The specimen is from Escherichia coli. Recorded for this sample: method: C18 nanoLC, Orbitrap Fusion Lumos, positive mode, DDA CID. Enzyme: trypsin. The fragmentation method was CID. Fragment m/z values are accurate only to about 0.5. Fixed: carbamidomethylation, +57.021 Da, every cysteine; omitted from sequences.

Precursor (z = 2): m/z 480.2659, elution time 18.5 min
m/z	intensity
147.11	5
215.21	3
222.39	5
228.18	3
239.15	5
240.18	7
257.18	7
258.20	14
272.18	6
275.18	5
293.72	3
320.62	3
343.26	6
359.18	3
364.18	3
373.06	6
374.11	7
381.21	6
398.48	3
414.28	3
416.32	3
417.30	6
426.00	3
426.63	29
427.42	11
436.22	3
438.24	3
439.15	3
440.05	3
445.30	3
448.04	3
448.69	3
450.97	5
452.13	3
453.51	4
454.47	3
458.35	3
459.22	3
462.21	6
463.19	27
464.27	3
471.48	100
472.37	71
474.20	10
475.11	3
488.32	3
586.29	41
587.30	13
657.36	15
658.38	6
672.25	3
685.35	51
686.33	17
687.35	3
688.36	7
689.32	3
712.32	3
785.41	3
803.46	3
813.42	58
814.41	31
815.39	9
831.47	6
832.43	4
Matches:
1) RDSINVQK | 0.99
Error: -2.4 ppm | Matched intensity: 55% | Backbone bonds with an ion: 7 of 7 | Protein match: Cell division protein FtsX (ftsX, P0AC30) | Position in protein: 252-259 | Protein's organism: Escherichia coli | Residues the ladder does not order: none
Peak assignments:
147.11  y1 +K
275.18  y2 +Q
488.32  y4 +NV
688.36  y6 +SI
803.46  y7 +D
272.18  b2 +RD
359.18  b3 +S
586.29  b5 +IN
685.35  b6 +V
813.42  b7 +Q
257.18  y2-H2O
258.20  y2-NH3
657.36  a6
471.48  precursor-H2O^2
587.30  b5 iso1
686.33  b6 iso1
689.32  y6 iso1
814.41  b7 iso1